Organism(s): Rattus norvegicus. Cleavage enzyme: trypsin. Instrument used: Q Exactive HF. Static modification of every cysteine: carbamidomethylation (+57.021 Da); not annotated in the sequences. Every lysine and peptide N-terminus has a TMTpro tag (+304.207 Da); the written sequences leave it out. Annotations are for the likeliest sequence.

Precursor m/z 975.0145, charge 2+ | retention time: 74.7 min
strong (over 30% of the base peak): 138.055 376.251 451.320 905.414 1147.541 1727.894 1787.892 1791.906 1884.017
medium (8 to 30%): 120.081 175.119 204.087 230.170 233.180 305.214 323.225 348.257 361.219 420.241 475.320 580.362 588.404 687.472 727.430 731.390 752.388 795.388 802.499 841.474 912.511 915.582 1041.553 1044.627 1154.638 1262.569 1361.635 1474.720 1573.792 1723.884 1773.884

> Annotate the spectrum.
451.320 [y1 +K] | 580.362 [y2 +E] | 727.430 [y3 +F] | 841.474 [y4 +N] | 912.511 [y5 +A] | 1041.553 [y6 +E] | 1154.638 [y7 +L] | 420.241 [b1 +D] | 795.388 [b4 +M(+15.99)ID] | 731.390 [b4-64] | 120.081 [immonium F] | 305.214 [intact tag]

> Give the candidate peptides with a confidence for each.
DM(+15.99)IDLEANFEK
Certainty: almost certain, 99%

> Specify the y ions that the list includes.
y1, y2, y3, y4, y5, y6 and y7.

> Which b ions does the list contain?
b1 and b4.

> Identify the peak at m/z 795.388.
m/z 795.388 = b4; the first 4 residues (DMID), charge 1+.